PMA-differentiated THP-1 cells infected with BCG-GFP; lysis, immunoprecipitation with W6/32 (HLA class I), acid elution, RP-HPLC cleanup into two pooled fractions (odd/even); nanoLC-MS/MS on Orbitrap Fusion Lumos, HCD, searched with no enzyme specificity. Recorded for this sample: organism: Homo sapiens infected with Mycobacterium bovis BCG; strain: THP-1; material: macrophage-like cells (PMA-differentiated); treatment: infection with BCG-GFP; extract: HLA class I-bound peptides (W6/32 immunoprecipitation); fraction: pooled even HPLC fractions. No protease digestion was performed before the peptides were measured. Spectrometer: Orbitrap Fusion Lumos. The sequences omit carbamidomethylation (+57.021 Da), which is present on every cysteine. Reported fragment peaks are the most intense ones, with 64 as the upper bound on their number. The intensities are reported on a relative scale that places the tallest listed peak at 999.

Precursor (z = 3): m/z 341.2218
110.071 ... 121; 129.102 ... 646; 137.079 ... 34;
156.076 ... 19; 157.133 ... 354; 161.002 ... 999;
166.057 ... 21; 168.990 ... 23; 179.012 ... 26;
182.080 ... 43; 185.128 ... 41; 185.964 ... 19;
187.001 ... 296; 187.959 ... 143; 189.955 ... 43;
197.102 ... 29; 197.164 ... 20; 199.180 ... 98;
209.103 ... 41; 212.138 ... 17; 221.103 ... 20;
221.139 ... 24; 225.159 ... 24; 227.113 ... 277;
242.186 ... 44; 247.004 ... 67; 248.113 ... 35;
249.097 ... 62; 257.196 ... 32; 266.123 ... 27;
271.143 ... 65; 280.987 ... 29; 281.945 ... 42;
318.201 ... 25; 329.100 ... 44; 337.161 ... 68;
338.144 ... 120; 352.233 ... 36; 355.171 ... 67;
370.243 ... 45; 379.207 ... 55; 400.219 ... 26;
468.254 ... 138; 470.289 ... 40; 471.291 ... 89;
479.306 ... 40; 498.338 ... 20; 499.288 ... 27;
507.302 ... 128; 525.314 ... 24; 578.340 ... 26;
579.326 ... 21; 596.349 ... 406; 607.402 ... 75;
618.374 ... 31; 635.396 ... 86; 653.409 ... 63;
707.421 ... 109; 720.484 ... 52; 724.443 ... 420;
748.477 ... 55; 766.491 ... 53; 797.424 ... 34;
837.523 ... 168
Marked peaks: 227.113 = y2 | 355.171 = y3 | 468.254 = y4 | 596.349 = y5 | 724.443 = y6 | 837.523 = y7 | 185.128 = b2 | 209.103 = y2-18 | 337.161 = y3-18 | 338.144 = y3-17 | 579.326 = y5-17 | 707.421 = y6-17 | 157.133 = a2 | 370.243 = int. KLQ | 379.207 = int. LQH | 498.338 = int. KKLQ | 507.302 = int. KLQH | 110.071 = immonium H
Peptide: ALLKKLQHA - almost certain, 99%
Modifications: none | Molecular formula: C47H84N14O11 | Monoisotopic mass: 1020.6444 Da | Precursor error: -0.8 ppm | Cleavages seen: 6 of 8 | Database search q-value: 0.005 | Protein: Inositol 1,4,5-trisphosphate-gated calcium channel ITPR2 (ITPR2, Q14571) | Residues: 87-95 | Neutral mass: 1020.644 Da